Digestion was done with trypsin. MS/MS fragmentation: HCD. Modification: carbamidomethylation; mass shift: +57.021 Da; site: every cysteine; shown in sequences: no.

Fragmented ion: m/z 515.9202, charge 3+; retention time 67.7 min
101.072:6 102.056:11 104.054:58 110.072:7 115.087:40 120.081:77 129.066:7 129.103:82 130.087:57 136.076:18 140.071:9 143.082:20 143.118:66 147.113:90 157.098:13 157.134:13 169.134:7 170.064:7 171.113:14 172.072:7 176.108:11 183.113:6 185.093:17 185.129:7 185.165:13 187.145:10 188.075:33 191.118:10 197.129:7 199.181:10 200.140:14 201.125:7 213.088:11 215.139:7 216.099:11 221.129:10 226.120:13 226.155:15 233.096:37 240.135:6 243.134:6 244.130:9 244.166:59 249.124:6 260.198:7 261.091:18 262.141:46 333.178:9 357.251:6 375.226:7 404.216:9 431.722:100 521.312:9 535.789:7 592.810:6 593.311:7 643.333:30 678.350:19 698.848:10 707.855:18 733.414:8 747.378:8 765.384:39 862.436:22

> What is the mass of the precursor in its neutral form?
From (m/z − 1.00728) × 3 we get 1544.739 Da.

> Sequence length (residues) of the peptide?
Peptide length = 12 residues.

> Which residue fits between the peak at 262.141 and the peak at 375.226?
The two peaks differ by 113.085; this matches leucine or isoleucine (L/I), residue mass 113.084.

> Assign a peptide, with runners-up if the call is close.
METNYQRFTIDK (confidence 99%)

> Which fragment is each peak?
147.113 y1, 262.141 y2, 375.226 y3, 535.789 y8^2, 592.810 y9^2, 643.333 y10^2, 707.855 y11^2, 261.091 b2, 129.103 y1-H2O, 130.087 y1-NH3, 244.130 y2-H2O, 698.848 y11-H2O^2, 233.096 a2, 101.072 imm. Q, 102.056 imm. E, 104.054 imm. M, 120.081 imm. F, 136.076 imm. Y, 593.311 y9^2 M+1